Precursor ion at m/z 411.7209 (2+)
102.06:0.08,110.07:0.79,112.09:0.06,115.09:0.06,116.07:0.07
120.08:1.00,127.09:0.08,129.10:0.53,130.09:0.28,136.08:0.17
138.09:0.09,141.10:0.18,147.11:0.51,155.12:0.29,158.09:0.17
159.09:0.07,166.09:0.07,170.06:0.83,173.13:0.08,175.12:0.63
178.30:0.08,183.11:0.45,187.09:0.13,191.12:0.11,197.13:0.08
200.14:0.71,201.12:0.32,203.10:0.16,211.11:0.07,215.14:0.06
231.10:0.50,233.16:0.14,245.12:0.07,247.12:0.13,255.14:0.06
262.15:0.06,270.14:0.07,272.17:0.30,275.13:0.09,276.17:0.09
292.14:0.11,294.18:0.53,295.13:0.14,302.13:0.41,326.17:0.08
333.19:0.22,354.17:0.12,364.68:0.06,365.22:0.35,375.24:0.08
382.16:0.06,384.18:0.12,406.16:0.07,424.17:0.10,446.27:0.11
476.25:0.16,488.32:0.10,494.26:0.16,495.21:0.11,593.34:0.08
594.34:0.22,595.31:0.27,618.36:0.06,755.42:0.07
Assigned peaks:
147.11  y1
294.18  y2
365.22  y3
494.26  y4
595.31  y5
129.10  y1-H2O
130.09  y1-NH3
276.17  y2-H2O
476.25  y4-H2O
211.11  b2-NH3
200.14  a2
302.13  int. TEA
102.06  immonium E
120.08  immonium F
Assignment: NLTEAFK
Probability: 99%
PTMs: none; Calculated monoisotopic mass: 821.4283 Da; Precursor error: -1.3 ppm; Explained intensity: 38%; Backbone bonds with an ion: 5 of 6; Taxon: Scylla paramamosain; Measured neutral mass: 821.427 Da

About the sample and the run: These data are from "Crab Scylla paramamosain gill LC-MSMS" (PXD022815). Species of origin: Scylla paramamosain. The digest was prepared with trypsin. Note that the data were acquired on Orbitrap Fusion Lumos with HCD fragmentation.